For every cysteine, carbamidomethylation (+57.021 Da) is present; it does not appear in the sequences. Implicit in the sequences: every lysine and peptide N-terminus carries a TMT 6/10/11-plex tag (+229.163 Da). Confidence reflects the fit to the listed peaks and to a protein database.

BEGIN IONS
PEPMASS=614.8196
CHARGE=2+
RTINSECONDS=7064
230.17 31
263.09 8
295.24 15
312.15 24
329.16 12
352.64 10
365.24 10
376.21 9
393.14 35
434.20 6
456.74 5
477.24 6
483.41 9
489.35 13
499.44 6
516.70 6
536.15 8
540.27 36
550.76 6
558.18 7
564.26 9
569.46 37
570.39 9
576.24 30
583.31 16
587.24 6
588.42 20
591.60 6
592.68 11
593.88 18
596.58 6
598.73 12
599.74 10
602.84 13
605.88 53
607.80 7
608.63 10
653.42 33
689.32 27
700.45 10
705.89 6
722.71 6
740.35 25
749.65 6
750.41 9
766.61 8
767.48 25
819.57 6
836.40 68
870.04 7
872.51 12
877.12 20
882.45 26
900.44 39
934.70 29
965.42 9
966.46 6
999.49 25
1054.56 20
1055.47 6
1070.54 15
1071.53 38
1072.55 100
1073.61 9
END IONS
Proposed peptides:
  YFISCPGR	0.99
Monoisotopic mass: 1227.6273 Da; Explained intensity: 41%; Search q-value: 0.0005; Organism: Rattus norvegicus; Specificity: one end was not made by the enzyme
Annotation:
y3-17	312.15
y3	329.16
a1	365.24
b1	393.14
y4	489.35
b2	540.27
y5-18	558.18
y5	576.24
p-18^2+	605.88
b3	653.42
y6	689.32
b4	740.35
y7	836.40
b5-18	882.45
b5	900.44
b7	1054.56
b7 M+1	1055.47

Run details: Organism(s): Rattus norvegicus. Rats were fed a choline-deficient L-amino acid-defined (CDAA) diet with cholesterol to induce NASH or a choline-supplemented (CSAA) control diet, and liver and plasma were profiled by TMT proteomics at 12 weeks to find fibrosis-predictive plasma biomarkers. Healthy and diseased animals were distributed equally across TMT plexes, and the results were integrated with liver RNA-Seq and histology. The sample: strain: Han Wistar (RjHan:WI); time: 12 weeks on diet; diet: CDAA and CSAA animals mixed in one TMT plex. The protease here was trypsin. MS2 spectra: CID, acquired on Orbitrap Fusion Lumos. Fragment tolerance: 0.5 m/z.